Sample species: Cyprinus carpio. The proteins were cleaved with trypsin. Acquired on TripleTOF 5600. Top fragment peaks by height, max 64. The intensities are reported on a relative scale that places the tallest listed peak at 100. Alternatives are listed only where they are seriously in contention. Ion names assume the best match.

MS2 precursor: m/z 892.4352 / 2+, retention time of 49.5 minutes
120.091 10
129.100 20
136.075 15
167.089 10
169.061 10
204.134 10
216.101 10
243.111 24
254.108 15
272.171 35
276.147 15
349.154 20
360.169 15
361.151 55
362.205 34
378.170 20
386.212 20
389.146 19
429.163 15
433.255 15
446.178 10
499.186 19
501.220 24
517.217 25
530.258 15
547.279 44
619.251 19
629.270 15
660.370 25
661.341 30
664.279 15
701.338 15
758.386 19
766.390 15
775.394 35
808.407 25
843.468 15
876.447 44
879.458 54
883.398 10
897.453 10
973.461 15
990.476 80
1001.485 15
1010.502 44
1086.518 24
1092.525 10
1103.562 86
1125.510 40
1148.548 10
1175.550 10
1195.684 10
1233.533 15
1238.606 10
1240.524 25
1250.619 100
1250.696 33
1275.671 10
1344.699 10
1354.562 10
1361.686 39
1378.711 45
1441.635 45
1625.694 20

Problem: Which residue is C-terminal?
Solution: K, lysine.

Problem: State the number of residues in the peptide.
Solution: 17 residues in total.

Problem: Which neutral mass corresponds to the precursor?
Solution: Neutral mass = 2 × (m/z − 1.00728) = 1782.856 Da.

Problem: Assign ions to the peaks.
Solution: {"y(2)+ +GK": 204.134, "y(4)+ +GT": 362.205, "y(6)+ +NA": 547.279, "y(7)+ +L": 660.370, "y(8)+ +D": 775.394, "y(9)+ +T": 876.447, "y(10)+ +N": 990.476, "y(11)+ +I": 1103.562, "y(12)+ +F": 1250.619, "y(13)+ +Q": 1378.711, "b(3)+ +ANG": 243.111, "y(6)-NH3+": 530.258, "y(10)-NH3+": 973.461, "y(13)-NH3+": 1361.686, "b(2)-NH3+": 169.061, "b(4)-NH3+": 389.146, "b(6)-NH3+": 664.279, "int. GYQ": 349.154, "Y immonium": 136.075}

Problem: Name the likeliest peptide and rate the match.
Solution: ANGYQFINTDLNAGTGK, probability 99%